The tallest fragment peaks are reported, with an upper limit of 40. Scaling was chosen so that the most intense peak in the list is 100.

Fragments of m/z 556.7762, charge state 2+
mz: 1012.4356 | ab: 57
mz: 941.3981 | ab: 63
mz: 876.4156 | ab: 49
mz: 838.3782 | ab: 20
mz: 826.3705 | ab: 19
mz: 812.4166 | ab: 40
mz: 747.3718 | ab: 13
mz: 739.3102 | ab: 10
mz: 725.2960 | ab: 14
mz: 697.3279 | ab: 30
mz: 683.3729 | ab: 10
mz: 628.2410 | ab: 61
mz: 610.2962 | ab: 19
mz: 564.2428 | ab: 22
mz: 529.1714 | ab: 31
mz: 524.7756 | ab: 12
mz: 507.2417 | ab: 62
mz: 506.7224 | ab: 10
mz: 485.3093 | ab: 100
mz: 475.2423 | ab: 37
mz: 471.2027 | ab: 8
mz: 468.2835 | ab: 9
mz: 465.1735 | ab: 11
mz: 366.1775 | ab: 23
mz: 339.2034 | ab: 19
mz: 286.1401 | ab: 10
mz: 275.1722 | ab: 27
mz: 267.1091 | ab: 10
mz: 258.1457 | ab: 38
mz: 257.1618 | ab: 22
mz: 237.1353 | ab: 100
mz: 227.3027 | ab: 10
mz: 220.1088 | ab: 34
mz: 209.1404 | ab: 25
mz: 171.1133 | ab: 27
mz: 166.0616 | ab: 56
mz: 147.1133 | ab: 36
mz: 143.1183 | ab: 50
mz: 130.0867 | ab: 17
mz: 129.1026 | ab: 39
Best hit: VHEM[Oxidation]DPLQK
ID confidence: 0.99
Modifications: oxidation on M4; Elemental formula: C47H77N13O16S; Theoretical neutral mass: 1111.5332 Da; Mass error: +4.2 ppm; Share of listed intensity explained: 67%; Bond coverage: 7 of 8; Residues the ladder does not order: M4-D5
Labelled peaks:
mz: 1012.4356 | ab: 57 | assignment: none
mz: 941.3981 | ab: 63 | assignment: none
mz: 876.4156 | ab: 49 | assignment: y7
mz: 838.3782 | ab: 20 | assignment: b7
mz: 826.3705 | ab: 19 | assignment: none
mz: 812.4166 | ab: 40 | assignment: y7-CH4SO
mz: 747.3718 | ab: 13 | assignment: y6
mz: 739.3102 | ab: 10 | assignment: none
mz: 725.2960 | ab: 14 | assignment: b6
mz: 697.3279 | ab: 30 | assignment: none
mz: 683.3729 | ab: 10 | assignment: y6-CH4SO
mz: 628.2410 | ab: 61 | assignment: b5
mz: 610.2962 | ab: 19 | assignment: none
mz: 564.2428 | ab: 22 | assignment: b5-CH4SO
mz: 529.1714 | ab: 31 | assignment: int HEM[Oxidation]D
mz: 524.7756 | ab: 12 | assignment: prec-CH4SO 2+
mz: 507.2417 | ab: 62 | assignment: y8 2+
mz: 506.7224 | ab: 10 | assignment: none
mz: 485.3093 | ab: 100 | assignment: y4
mz: 475.2423 | ab: 37 | assignment: y8-CH4SO 2+
mz: 471.2027 | ab: 8 | assignment: none
mz: 468.2835 | ab: 9 | assignment: y4-NH3
mz: 465.1735 | ab: 11 | assignment: none
mz: 366.1775 | ab: 23 | assignment: b3
mz: 339.2034 | ab: 19 | assignment: int PLQ
mz: 286.1401 | ab: 10 | assignment: none
mz: 275.1722 | ab: 27 | assignment: y2
mz: 267.1091 | ab: 10 | assignment: int HE
mz: 258.1457 | ab: 38 | assignment: y2-NH3
mz: 257.1618 | ab: 22 | assignment: y2-H2O
mz: 237.1353 | ab: 100 | assignment: b2
mz: 227.3027 | ab: 10 | assignment: none
mz: 220.1088 | ab: 34 | assignment: none
mz: 209.1404 | ab: 25 | assignment: a2
mz: 171.1133 | ab: 27 | assignment: none
mz: 166.0616 | ab: 56 | assignment: none
mz: 147.1133 | ab: 36 | assignment: y1
mz: 143.1183 | ab: 50 | assignment: none
mz: 130.0867 | ab: 17 | assignment: y1-NH3
mz: 129.1026 | ab: 39 | assignment: y1-H2O

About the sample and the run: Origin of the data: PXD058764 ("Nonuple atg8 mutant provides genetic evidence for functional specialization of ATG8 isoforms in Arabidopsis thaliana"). In terms of species, the sample is from Arabidopsis thaliana. The sample: strain: Col-0; material: seedlings, 7-day-old; extract: streptavidin pull-down of biotinylated proteins, on-bead trypsin digest. Digestion enzyme: trypsin. Instrument: Orbitrap Exploris 480, HCD.